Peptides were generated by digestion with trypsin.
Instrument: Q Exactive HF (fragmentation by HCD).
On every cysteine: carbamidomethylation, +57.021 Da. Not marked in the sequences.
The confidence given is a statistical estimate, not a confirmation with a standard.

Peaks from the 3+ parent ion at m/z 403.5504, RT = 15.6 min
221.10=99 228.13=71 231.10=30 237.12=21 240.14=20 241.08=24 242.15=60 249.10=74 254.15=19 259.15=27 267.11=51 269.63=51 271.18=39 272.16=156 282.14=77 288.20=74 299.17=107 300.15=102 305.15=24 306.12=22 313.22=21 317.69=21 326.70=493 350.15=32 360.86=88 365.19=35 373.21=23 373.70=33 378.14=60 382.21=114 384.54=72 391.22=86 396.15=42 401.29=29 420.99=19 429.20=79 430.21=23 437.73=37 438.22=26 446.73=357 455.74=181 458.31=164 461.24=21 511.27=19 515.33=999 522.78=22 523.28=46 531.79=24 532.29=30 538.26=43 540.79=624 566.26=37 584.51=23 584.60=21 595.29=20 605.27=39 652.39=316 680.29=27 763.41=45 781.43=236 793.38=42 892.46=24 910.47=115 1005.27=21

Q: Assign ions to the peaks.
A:
m/z 288.20: y2 +IR
m/z 401.29: y3 +L
m/z 458.31: y4 +G
m/z 515.33: y5 +G
m/z 652.39: y6 +H
m/z 326.70: y6 2+
m/z 781.43: y7 +E
m/z 391.22: y7 2+
m/z 910.47: y8 +E
m/z 455.74: y8 2+
m/z 540.79: y9 2+ +K(ac)
m/z 384.54: y10 3+ +A
m/z 299.17: b3 +GAK(ac)
m/z 763.41: y7-H2O
m/z 382.21: y7-H2O 2+
m/z 892.46: y8-H2O
m/z 446.73: y8-H2O 2+
m/z 531.79: y9-H2O 2+
m/z 282.14: b3-NH3
m/z 271.18: a3
m/z 228.13: GGL internal
m/z 242.15: AK(ac) internal
m/z 249.10: EH-H2O internal
m/z 267.11: EH internal
m/z 272.16: K(ac)E-CO internal
m/z 300.15: K(ac)E internal
m/z 378.14: EEH-H2O internal
m/z 396.15: EEH internal
m/z 429.20: K(ac)EE internal
m/z 566.26: K(ac)EEH internal
m/z 532.29: y9-H2O 2+ M+1

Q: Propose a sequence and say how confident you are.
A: GAK(ac)EEHGGLIR (confident)